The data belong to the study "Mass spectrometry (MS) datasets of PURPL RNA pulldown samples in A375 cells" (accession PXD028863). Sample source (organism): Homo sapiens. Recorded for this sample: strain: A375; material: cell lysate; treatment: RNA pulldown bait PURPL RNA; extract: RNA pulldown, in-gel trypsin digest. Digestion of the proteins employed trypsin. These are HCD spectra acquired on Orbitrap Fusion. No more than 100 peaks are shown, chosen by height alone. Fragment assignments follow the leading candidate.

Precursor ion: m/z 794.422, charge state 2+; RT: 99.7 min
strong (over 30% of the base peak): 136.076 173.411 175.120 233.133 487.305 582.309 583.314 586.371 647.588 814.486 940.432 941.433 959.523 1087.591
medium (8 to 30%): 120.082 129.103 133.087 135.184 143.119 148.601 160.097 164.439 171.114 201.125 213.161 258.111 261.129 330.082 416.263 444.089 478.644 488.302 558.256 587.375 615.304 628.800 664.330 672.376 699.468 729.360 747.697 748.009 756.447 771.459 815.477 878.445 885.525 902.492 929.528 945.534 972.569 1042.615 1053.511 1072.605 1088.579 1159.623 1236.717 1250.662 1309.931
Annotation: 175.120 y1; 672.376 y6; 771.459 y7; 902.492 y8; 959.523 y9; 1072.605 y10; 1159.623 y11; 171.114 b2; 143.119 a2
Peptide candidates:
#1 GLEESLGMVAQALNR | firm
Molecular formula: C66H114N20O23S
Calculated monoisotopic mass: 1586.8086 Da
Explained intensity: 16%
Organism: Homo sapiens